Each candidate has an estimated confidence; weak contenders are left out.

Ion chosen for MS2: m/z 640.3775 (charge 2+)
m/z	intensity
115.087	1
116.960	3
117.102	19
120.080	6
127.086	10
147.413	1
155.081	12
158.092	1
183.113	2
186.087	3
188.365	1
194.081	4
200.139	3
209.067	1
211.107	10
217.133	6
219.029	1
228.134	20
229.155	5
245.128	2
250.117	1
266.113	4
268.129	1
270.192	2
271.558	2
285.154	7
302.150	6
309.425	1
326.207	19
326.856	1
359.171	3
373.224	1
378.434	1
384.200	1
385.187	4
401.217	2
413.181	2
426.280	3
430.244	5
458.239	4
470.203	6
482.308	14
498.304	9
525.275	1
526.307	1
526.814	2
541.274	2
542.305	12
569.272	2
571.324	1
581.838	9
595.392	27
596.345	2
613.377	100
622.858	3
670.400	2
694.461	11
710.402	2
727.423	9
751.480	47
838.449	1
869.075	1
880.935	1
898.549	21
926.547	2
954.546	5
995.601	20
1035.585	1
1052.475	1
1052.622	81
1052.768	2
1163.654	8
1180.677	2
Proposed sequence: VQGPFGVIRPPL
Confidence: 0.99
Alternative assignments: none
Modifications: none
Matched intensity: 63%
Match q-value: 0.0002
Measured neutral mass: 1278.740 Da
Cleavage: one end was not made by the enzyme
Labelled peaks: 1052.622 y10, 751.480 y7, 595.392 y5, 898.549 y8, 228.134 b2, 995.601 y9, 326.207 y3, 482.308 y4, 155.081 internal-GP, 694.461 y6, 211.107 b2-17, 127.086 internal-GP-28, 498.304 y9(2+), 1163.654 y11-17, 285.154 b3, 217.133 internal-PF-28, 120.080 imm. F, 302.150 internal-GPF, 229.155 y2, 954.546 b9, 426.280 internal-GVIR, 359.171 internal-GPFG, 186.087 internal-QG, 200.139 a2, 569.272 b6-17, 245.128 internal-PF, 270.192 internal-IR, 526.814 y10(2+), 670.400 internal-PFGVIR, 401.217 internal-PFGV, 1180.677 y11, 268.129 b3-17, 158.092 internal-QG-28, 526.307 b10(2+)

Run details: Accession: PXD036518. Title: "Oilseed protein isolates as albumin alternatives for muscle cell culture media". Recorded for this sample: organism: Brassica napus; material: rapeseed protein isolate; extract: alkaline extraction, acid precipitation, soluble at pH 7.2, ultrafiltration 3 kDa. Digestion: trypsin. Precursors were fragmented using HCD; instrument: Orbitrap Exploris 480.